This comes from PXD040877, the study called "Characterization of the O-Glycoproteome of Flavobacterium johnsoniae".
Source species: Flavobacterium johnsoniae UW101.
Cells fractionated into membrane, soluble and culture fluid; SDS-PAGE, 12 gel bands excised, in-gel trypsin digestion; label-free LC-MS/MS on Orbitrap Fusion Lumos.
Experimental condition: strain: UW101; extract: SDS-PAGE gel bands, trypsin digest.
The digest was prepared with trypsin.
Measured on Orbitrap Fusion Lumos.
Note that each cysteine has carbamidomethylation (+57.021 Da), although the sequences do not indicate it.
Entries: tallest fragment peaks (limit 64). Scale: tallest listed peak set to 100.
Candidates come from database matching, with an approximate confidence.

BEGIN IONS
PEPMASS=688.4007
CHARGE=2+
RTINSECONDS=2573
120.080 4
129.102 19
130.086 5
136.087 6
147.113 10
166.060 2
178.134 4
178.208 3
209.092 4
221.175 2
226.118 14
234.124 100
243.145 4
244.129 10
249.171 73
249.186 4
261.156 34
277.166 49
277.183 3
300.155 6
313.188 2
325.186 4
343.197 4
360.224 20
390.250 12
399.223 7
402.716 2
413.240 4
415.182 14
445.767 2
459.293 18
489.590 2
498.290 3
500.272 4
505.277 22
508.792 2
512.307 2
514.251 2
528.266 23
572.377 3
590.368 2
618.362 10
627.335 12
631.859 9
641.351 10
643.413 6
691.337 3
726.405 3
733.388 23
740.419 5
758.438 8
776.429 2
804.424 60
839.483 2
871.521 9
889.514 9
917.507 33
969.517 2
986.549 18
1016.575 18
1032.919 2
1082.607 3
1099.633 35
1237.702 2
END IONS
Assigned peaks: 129.10 (y1-H2O+); 130.09 (y1-NH3+); 147.11 (y1+); 243.15 (y2-H2O+); 244.13 (y2-NH3+); 249.17 (a2+); 261.16 (y2+); 277.17 (b2+); 300.16 (int(IDA)); 313.19 (int(VVN)); 343.20 (y3-NH3+); 360.22 (y3+); 390.25 (b3+); 399.22 (int(DAIV)); 402.72 (b7++); 413.24 (int(IDAI)); 415.18 (int(DIDA)); 459.29 (y4+); 505.28 (b4+); 508.79 (b9++); 572.38 (y5+); 590.37 (a5+); 618.36 (b5+); 643.41 (y6+); 733.39 (b6+); 758.44 (y7+); 776.43 (a7+); 804.42 (b7+); 871.52 (y8+); 889.51 (a8+); 917.51 (b8+); 969.52 (y9-NH3+); 986.55 (y9+); 1016.58 (b9+); 1082.61 (y10-NH3+); 1099.63 (y10+)
Hits:
1. [Delta:H(2)C(2)]-IHLDIDAIVVNK, probability 0.70
2. something else, probability 0.30
Measured neutral mass: 1374.787 Da